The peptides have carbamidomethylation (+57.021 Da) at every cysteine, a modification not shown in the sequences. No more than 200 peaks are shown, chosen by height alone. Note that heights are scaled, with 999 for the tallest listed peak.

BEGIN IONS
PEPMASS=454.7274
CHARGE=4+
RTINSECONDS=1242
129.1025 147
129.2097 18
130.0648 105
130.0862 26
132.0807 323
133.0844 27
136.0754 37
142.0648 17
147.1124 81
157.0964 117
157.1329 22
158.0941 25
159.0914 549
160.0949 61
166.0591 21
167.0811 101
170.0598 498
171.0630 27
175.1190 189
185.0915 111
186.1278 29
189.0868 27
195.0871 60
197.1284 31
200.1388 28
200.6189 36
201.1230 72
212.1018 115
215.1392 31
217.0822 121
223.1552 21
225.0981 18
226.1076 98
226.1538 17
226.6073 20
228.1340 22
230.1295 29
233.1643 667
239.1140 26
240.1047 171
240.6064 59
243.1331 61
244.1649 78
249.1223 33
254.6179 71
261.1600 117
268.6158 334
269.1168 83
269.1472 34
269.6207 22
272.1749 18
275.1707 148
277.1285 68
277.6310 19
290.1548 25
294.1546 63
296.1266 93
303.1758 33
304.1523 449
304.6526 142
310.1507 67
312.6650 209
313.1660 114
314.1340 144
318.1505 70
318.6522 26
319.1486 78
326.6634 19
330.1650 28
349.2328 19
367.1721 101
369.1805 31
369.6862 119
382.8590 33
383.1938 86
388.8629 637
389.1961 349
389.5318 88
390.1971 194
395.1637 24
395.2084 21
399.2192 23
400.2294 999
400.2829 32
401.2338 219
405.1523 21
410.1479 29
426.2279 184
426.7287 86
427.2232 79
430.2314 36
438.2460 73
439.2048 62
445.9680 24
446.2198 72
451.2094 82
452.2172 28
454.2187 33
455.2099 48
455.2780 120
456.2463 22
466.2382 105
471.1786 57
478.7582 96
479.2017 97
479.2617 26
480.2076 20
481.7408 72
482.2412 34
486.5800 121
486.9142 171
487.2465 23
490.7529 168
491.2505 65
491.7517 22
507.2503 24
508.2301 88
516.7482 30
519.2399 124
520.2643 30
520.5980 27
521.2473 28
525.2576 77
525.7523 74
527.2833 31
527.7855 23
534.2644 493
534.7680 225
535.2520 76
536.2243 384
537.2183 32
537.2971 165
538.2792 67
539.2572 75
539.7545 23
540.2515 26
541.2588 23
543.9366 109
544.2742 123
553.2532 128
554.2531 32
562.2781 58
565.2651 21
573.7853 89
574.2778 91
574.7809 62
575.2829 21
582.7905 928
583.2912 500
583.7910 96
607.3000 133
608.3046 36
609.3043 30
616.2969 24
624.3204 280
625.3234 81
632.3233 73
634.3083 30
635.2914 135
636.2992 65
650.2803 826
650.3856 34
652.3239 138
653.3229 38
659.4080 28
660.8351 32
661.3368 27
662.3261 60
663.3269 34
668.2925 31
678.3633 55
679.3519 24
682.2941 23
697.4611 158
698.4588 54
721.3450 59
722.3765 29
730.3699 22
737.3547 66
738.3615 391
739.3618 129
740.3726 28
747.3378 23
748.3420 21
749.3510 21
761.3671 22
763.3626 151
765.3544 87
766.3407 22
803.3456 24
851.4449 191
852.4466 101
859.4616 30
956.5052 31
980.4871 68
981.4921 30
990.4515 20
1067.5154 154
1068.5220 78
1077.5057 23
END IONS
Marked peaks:
175.1190: y1
303.1758: y2
400.2294: y3
200.6189: y3^2+
537.2971: y4
269.1472: y4^2+
624.3204: y5
312.6650: y5^2+
738.3615: y6
369.6862: y6^2+
851.4449: y7
426.2279: y7^2+
980.4871: y8
490.7529: y8^2+
1067.5154: y9
534.2644: y9^2+
582.7905: y10^2+
388.8629: y10^3+
632.3233: y11^2+
660.8351: y12^2+
486.5800: y13^3+
520.2643: y14^3+
543.9366: y15^3+
553.2532: b5
277.1285: b5^2+
652.3239: b6
326.6634: b6^2+
158.0941: y1-17
607.3000: y5-17
304.1523: y5-17^2+
721.3450: y6-17
481.7408: y8-18^2+
525.2576: y9-18^2+
525.7523: y9-17^2+
573.7853: y10-18^2+
574.2778: y10-17^2+
634.3083: b6-18
230.1295: a2
129.1025: internal GV-28
157.0964: internal GV
167.0811: internal PS-18
185.0915: internal PS
189.0868: internal SE-28
195.0871: internal HG
197.1284: internal VP
200.1388: internal LN-28
215.1392: internal EL-28
217.0822: internal SE
225.0981: internal SH
228.1340: internal LN
239.1140: internal TH
243.1331: internal EL
294.1546: internal HGV
310.1507: internal ATH
314.1340: internal PSE
330.1650: internal SEL
367.1721: internal ATHG
541.2588: internal PSELN
159.0914: imm. W
160.0949: imm. W M+1
277.6310: b5^2+ M+1
304.6526: y5-17^2+ M+1
313.1660: y5^2+ M+1
389.1961: y10^3+ M+1
389.5318: y10^3+ M+2
401.2338: y3 M+1
426.7287: y7^2+ M+1
482.2412: y8-18^2+ M+1
486.9142: y13^3+ M+1
487.2465: y13^3+ M+2
491.2505: y8^2+ M+1
491.7517: y8^2+ M+2
520.5980: y14^3+ M+1
534.7680: y9^2+ M+1
544.2742: y15^3+ M+1
554.2531: b5 M+1
574.7809: y10-17^2+ M+1
575.2829: y10-17^2+ M+2
583.2912: y10^2+ M+1
583.7910: y10^2+ M+2
608.3046: y5-17 M+1
625.3234: y5 M+1
653.3229: b6 M+1
661.3368: y12^2+ M+1
739.3618: y6 M+1
852.4466: y7 M+1
981.4921: y8 M+1
1068.5220: y9 M+1
Hits: {"WATHGVPSELNSHPQR": 0.99}
Mods: none
Molecular formula: C79H118N26O24
Error: -0.4 ppm
Bonds covered: 15 of 15
Source protein: glutamine--fructose-6-phosphate transaminase (isomerizing) (NEZAVI_LOCUS15056, A0A9P0MXF1)
Organism: Nezara viridula

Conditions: The sample comes from Nezara viridula. Sample details: material: salivary glands; sex and stage: mature female; extract: soluble protein extract, trypsin digest. The digestion used trypsin. Source instrument: Q Exactive Plus.